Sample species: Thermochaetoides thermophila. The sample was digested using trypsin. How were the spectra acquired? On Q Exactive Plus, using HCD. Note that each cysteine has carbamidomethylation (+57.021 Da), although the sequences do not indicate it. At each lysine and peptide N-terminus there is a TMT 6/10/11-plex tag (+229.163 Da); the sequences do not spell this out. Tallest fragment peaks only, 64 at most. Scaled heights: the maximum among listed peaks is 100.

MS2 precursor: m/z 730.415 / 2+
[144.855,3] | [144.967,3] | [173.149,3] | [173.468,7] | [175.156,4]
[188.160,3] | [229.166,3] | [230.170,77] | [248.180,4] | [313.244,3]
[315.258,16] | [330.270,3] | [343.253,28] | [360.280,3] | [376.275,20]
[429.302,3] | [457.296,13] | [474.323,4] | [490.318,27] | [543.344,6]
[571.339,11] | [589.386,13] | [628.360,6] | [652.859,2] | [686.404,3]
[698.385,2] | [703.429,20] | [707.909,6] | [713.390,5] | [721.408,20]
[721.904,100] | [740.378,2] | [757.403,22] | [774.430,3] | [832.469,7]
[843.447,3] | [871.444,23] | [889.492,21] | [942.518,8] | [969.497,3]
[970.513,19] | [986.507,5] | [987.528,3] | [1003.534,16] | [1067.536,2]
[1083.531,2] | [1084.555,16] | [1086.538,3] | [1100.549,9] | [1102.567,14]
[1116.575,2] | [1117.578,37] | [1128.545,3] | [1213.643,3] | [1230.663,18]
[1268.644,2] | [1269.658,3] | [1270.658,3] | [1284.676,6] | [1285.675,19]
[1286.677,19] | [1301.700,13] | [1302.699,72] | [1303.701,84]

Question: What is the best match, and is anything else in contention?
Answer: LNNGENVNK 99%

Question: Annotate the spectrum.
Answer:
m/z 230.170: tag ion
m/z 315.258: a1
m/z 343.253: b1
m/z 376.275: y1
m/z 429.302: a2
m/z 457.296: b2
m/z 490.318: y2
m/z 543.344: a3
m/z 571.339: b3
m/z 589.386: y3
m/z 628.360: b4
m/z 686.404: y4-NH3
m/z 703.429: y4
m/z 721.408: precursor-H2O²⁺
m/z 721.904: precursor-NH3²⁺
m/z 740.378: b5-NH3
m/z 757.403: b5
m/z 832.469: y5
m/z 843.447: a6
m/z 871.444: b6
m/z 889.492: y6
m/z 942.518: a7
m/z 970.513: b7
m/z 986.507: y7-NH3
m/z 1003.534: y7
m/z 1067.536: b8-NH3
m/z 1084.555: b8
m/z 1100.549: y8-NH3
m/z 1117.578: y8